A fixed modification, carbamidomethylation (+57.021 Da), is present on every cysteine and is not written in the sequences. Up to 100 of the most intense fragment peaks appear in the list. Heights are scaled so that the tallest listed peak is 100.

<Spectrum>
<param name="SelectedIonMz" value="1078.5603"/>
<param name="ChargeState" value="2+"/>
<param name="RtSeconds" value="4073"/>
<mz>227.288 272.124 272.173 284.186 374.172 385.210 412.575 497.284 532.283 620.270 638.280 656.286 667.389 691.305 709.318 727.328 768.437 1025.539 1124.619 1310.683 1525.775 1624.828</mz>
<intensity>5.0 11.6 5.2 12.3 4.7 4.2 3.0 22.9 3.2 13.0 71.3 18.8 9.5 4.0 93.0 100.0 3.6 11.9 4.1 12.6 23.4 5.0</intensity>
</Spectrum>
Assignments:
272.124,b_3
272.173,y_2
385.210,b_4
497.284,y_4
532.283,b_5
667.389,y_6
768.437,y_7
1025.539,y_9
1124.619,y_10
1310.683,y_11
1525.775,y_13
1624.828,y_14
What it could be: {"DVGLFVSQWVEQTGLPQPR": "confident"}
Mods: none
Elemental formula: C98H150N26O29
Intensity explained: 27%
Taxon: Myxococcus xanthus
Measured neutral mass: 2155.106 Da

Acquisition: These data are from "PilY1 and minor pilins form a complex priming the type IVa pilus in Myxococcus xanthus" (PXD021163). In terms of species, the sample is from Myxococcus xanthus DK 1622. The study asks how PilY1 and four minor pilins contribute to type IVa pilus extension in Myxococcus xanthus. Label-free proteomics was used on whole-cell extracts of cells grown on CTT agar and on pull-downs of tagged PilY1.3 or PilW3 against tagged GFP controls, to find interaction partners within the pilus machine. The digesting enzyme was trypsin. The instrument used was Q Exactive.